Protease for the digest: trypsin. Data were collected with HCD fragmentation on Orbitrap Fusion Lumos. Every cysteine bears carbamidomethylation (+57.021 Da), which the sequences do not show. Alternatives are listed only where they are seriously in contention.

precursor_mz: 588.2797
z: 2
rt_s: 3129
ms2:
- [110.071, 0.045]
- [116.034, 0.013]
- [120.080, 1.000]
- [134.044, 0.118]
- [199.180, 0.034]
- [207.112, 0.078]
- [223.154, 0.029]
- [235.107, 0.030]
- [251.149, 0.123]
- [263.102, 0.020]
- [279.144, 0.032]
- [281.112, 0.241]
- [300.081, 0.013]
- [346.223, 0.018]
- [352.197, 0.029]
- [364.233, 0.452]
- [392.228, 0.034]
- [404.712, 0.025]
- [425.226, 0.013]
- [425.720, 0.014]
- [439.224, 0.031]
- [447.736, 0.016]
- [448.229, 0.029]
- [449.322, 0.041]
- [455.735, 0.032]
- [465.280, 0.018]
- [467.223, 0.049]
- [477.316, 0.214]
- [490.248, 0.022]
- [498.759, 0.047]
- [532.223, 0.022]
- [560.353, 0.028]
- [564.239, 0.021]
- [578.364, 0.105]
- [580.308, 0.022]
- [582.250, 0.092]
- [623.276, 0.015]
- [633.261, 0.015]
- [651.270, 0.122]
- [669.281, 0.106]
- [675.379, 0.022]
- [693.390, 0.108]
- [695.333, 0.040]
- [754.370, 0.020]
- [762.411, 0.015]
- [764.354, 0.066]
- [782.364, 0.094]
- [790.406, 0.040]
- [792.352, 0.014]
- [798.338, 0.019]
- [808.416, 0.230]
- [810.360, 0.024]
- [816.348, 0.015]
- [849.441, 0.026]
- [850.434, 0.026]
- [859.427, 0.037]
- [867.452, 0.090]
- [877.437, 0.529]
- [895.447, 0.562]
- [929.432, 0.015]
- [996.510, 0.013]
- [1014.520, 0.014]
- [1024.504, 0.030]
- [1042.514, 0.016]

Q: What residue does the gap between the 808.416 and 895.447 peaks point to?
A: With a residue mass of 87.032, serine (S) matches the gap of 87.031.

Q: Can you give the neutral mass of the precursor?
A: 1174.545 Da, from (m/z − 1.00728) × 2.

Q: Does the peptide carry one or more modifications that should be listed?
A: The answer is no.

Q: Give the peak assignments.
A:
| m/z | ion |
|---|---|
| 134.044 | y1 |
| 281.112 | y2 |
| 364.233 | b3 |
| 477.316 | b4 |
| 578.364 | b5 |
| 693.390 | b6 |
| 808.416 | b7 |
| 404.712 | b7++ |
| 895.447 | b8 |
| 448.229 | b8++ |
| 1042.514 | b9 |
| 116.034 | y1-H2O |
| 263.102 | y2-H2O |
| 346.223 | b3-H2O |
| 560.353 | b5-H2O |
| 675.379 | b6-H2O |
| 790.406 | b7-H2O |
| 877.437 | b8-H2O |
| 439.224 | b8-H2O++ |
| 1024.504 | b9-H2O |
| 199.180 | a2 |
| 449.322 | a4 |
| 867.452 | a8 |
| 1014.520 | a9 |
| 207.112 | int. SF-CO |
| 223.154 | int. IH-CO |
| 235.107 | int. SF |
| 251.149 | int. IH |
| 352.197 | int. HLT |
| 465.280 | int. IHLT |
| 467.223 | int. HLTD |
| 110.071 | imm(H) |
| 120.080 | imm(F) |

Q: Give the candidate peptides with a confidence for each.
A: {"IIHLTDDSFD": "almost certain"}

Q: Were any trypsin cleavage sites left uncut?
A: No, none.

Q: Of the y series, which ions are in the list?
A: y1 and y2.